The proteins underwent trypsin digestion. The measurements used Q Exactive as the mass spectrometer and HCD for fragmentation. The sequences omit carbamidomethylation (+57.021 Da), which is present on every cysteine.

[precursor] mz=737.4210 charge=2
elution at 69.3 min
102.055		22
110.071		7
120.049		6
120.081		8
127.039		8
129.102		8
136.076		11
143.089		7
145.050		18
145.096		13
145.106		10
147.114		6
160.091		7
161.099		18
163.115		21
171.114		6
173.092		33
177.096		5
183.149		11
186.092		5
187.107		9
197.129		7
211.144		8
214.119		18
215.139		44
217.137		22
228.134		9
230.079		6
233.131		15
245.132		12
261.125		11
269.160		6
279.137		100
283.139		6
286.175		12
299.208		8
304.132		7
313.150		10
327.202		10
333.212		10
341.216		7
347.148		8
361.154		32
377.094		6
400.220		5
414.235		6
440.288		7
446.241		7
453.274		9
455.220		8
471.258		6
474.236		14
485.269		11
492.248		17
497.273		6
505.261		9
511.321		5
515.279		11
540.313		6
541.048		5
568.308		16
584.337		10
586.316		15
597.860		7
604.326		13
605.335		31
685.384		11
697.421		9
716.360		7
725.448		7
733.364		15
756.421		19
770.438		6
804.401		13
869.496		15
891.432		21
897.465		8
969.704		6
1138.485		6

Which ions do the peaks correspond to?
279.137 [y2], 492.248 [y5], 605.335 [y6], 173.092 [b2], 286.175 [b3], 515.279 [b6], 586.316 [b7], 685.384 [b8], 756.421 [b9], 869.496 [b10], 215.139 [y2-CH4SO], 261.125 [y2-H2O], 725.448 [y8-CH4SO], 497.273 [b6-H2O], 568.308 [b7-H2O], 145.096 [a2], 214.119 [internal GGV], 228.134 [internal LGG], 304.132 [internal GVM(+15.99)], 327.202 [internal LGGV], 341.216 [internal ILGG], 361.154 [internal GGVM(+15.99)]

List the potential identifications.
TALTGAAVAILGGVM(+15.99)L (prob. 0.99)

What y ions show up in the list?
y2, y5 and y6.

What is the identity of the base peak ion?
The ion observed at m/z 279.137 is y2. It represents the last 2 residues (ML), charge 1+.

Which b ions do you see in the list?
b2, b3, b6, b7, b8, b9 and b10.